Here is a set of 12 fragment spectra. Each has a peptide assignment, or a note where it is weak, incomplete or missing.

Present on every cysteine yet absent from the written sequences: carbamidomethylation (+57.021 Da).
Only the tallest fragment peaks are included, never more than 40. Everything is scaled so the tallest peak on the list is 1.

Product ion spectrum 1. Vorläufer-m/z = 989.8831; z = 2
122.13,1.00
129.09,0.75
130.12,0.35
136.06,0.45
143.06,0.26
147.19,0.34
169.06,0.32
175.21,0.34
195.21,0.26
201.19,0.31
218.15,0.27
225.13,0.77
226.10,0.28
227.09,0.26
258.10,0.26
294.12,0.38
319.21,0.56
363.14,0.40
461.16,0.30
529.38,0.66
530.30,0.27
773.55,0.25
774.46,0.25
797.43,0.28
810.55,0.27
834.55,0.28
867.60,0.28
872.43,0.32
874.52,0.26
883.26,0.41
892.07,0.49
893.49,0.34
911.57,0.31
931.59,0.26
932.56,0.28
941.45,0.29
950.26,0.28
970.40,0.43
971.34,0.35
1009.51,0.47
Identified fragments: {"225.13": "b2", "129.09": "y1-H2O", "529.38": "y5", "319.21": "y3", "1009.51": "y9", "970.40": "b8", "294.12": "b3-H3PO4", "147.19": "y1", "872.43": "b8-H3PO4", "911.57": "y9-H3PO4", "201.19": "y2-NH3", "461.16": "b4-H3PO4", "797.43": "y7", "530.30": "y5 isotope", "218.15": "y2", "774.46": "b13++"}
Call: SHS(ph)S(ph)PSLNPDTS(ph)PITAK (confidence 0.65); else SHS(ph)S(ph)PSLNPDT(ph)SPITAK (confidence 0.05); else SHSS(ph)PS(ph)LNPDTS(ph)PITAK (confidence 0.05); else S(ph)HSS(ph)PSLNPDTS(ph)PITAK (confidence 0.05)
Localization is not certain.

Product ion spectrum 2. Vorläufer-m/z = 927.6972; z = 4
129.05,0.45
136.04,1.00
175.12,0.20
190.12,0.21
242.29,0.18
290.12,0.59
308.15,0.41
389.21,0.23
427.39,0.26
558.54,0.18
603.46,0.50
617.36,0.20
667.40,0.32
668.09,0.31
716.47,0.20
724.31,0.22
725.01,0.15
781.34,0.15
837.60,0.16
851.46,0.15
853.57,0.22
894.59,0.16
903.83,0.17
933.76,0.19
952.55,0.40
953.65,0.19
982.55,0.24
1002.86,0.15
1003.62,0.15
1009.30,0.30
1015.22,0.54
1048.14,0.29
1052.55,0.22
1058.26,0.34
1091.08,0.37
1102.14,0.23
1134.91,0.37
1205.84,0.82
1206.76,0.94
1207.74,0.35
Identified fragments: none made
Call: unidentified

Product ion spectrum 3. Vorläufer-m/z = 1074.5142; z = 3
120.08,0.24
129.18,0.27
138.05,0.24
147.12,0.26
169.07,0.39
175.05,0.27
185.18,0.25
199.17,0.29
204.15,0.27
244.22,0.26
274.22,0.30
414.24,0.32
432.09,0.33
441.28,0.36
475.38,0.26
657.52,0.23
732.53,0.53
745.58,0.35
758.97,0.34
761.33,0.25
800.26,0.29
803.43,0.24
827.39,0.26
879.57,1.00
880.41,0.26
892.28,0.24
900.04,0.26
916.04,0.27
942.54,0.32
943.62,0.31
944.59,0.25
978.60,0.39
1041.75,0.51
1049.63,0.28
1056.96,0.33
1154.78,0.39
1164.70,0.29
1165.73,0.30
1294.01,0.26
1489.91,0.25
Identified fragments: none made
Call: none found

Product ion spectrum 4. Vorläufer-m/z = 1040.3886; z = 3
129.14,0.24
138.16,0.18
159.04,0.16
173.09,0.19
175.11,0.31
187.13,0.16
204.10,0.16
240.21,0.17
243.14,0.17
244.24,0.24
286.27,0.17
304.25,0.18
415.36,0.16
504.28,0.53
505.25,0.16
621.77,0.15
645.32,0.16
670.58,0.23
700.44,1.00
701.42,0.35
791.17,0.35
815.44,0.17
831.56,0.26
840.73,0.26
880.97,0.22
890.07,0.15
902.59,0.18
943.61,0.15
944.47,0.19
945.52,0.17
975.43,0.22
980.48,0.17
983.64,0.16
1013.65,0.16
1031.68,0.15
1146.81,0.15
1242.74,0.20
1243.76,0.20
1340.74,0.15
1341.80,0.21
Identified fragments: none made
Call: none found

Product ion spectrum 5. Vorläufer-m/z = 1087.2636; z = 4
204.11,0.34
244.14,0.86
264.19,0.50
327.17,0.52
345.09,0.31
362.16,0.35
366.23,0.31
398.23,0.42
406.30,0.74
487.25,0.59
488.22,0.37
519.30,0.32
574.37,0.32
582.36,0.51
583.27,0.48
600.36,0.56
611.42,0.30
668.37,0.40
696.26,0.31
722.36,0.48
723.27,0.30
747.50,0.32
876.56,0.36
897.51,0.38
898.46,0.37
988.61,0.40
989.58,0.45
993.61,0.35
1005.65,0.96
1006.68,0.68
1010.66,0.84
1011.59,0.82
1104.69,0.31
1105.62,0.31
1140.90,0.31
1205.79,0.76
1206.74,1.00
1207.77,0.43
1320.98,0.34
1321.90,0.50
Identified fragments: none made
Call: no peptide assigned

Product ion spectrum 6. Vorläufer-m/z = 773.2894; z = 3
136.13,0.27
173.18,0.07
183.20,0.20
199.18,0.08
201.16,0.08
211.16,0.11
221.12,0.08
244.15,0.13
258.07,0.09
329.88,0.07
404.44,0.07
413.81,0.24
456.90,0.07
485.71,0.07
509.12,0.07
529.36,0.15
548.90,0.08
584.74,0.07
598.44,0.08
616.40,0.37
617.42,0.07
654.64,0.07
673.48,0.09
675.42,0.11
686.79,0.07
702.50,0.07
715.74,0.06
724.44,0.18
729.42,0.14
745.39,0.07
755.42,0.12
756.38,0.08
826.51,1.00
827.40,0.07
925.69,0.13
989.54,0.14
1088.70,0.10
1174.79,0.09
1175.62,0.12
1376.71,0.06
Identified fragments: none made
Call: unassigned

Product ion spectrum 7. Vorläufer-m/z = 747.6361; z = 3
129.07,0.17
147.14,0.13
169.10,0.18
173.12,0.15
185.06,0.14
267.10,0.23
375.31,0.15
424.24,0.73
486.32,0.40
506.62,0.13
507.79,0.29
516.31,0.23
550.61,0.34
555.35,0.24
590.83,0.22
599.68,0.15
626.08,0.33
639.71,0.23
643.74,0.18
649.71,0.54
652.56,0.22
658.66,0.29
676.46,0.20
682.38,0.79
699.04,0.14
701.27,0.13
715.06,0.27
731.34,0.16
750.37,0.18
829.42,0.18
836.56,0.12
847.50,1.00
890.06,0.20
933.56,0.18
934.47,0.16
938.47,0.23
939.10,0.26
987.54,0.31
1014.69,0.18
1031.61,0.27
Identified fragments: {"847.50": "y7", "682.38": "y18-H3PO4+++", "424.24": "y7++", "486.32": "y4", "1031.61": "y9", "555.35": "y5-H3PO4", "516.31": "y9++", "267.10": "b2", "590.83": "y10-H2O++", "652.56": "y6-H3PO4", "829.42": "b15-H3PO4++ or y7-H2O", "933.56": "y9-H3PO4", "169.10": "b2-H3PO4", "750.37": "y6", "129.07": "y1-H2O", "375.31": "y7-H3PO4++", "599.68": "y10++", "147.14": "y1", "836.56": "y8-H3PO4"}
Call: VS(ph)PSKS(ph)PSLS(ph)PSPPS(ph)PLEK (confidence 0.60); else VS(ph)PS(ph)KSPSLS(ph)PSPPS(ph)PLEK (confidence 0.15); else VS(ph)PSKSPS(ph)LS(ph)PSPPS(ph)PLEK (confidence 0.10); else VS(ph)PSKS(ph)PS(ph)LSPSPPS(ph)PLEK (confidence 0.05)
Localization is not certain.

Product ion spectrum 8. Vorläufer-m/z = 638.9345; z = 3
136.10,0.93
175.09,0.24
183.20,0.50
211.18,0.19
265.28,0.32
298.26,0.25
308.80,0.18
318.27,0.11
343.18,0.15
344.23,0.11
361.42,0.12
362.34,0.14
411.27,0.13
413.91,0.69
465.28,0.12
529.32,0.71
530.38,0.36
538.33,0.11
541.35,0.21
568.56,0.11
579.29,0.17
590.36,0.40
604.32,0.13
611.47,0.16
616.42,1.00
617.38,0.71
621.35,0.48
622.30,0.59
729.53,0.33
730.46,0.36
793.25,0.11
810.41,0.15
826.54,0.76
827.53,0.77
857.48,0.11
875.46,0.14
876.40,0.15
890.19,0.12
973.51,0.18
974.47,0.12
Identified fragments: none made
Call: unknown

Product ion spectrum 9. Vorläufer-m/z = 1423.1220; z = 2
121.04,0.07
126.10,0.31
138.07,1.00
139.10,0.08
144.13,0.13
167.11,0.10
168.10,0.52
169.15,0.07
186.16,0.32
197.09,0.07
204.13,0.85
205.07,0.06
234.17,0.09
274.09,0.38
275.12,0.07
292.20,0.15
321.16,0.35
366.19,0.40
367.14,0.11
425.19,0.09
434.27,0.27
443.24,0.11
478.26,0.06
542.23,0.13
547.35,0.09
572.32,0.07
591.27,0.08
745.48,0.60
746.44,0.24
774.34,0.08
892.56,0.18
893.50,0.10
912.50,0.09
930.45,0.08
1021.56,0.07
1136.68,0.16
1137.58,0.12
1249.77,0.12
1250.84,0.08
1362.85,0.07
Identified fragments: {"745.48": "y7", "321.16": "y3", "434.27": "y4", "892.56": "y8", "1136.68": "y10", "1249.77": "y11", "1137.58": "y10 isotope", "443.24": "b4-H2O", "893.50": "y8 isotope", "547.35": "y5", "234.17": "y2", "1250.84": "y11 isotope", "591.27": "b5-NH3", "1021.56": "y9", "1362.85": "y12"}
Call: ETETFSDS(ph)S(ph)PIEIIDEFPTLISSK (confidence 0.40); else ETETFS(ph)DSS(ph)PIEIIDEFPTLISSK (confidence 0.20); else ETET(ph)FSDSS(ph)PIEIIDEFPTLISSK (confidence 0.10); else ET(ph)ETFSDSS(ph)PIEIIDEFPTLISSK (confidence 0.10)
Localization is not certain.

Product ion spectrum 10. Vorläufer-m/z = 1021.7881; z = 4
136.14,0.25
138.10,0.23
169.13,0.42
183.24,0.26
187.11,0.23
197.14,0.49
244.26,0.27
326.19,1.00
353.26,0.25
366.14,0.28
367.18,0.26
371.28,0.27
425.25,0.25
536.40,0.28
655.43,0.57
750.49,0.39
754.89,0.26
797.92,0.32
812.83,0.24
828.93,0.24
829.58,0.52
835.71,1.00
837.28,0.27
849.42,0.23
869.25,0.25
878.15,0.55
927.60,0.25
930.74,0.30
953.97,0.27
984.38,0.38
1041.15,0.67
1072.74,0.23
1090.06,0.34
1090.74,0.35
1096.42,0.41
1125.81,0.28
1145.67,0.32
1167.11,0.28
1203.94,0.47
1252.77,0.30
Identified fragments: none made
Call: no reliable match

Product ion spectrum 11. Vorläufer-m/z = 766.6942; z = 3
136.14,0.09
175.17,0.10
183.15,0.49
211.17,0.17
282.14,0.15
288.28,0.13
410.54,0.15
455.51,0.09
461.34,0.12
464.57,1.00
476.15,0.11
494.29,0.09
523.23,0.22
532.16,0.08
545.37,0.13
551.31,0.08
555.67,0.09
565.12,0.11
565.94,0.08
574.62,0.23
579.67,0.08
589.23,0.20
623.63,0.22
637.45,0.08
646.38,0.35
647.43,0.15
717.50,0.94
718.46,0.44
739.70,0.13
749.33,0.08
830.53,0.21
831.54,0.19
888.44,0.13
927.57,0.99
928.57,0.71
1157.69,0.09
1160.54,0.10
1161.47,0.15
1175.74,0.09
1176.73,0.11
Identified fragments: none made
Call: not identified

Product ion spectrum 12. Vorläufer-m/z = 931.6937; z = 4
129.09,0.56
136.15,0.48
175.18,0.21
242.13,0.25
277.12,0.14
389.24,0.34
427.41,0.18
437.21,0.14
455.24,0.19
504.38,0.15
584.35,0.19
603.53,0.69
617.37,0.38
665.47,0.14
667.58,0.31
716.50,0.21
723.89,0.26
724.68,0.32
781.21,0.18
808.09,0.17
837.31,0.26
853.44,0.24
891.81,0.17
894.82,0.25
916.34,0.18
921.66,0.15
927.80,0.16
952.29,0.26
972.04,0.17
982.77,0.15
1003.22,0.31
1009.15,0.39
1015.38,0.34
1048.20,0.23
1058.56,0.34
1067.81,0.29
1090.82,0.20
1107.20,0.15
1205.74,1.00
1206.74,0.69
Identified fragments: {"1205.74": "y11", "603.53": "y11++", "1206.74": "y11 isotope", "136.15": "Imm-Y", "617.37": "y5", "389.24": "y3", "667.58": "y12++", "952.29": "y17++", "837.31": "y15++ or y22-H2O+++", "723.89": "y13++", "894.82": "y16++", "853.44": "y7", "716.50": "y6", "175.18": "y1", "1090.82": "b19-H3PO4++ or y28+++", "455.24": "b4", "584.35": "b5", "427.41": "y7++", "808.09": "b21-H3PO4+++", "891.81": "b23+++", "504.38": "y4", "437.21": "b4-H2O"}
Call: GSYM(ox)EVEDNRS(ph)QVETDDLILKPGVVHVIDVDR (confidence 0.50); else GSYM(ox)EVEDNRSQVET(ph)DDLILKPGVVHVIDVDR (confidence 0.40); else GS(ph)YM(ox)EVEDNRSQVETDDLILKPGVVHVIDVDR (confidence 0.10)
Localization is not certain.

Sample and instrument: The sample is from Homo sapiens. The peptides were measured on Orbitrap Fusion Lumos. Expect fragment mass errors of up to 0.5 m/z.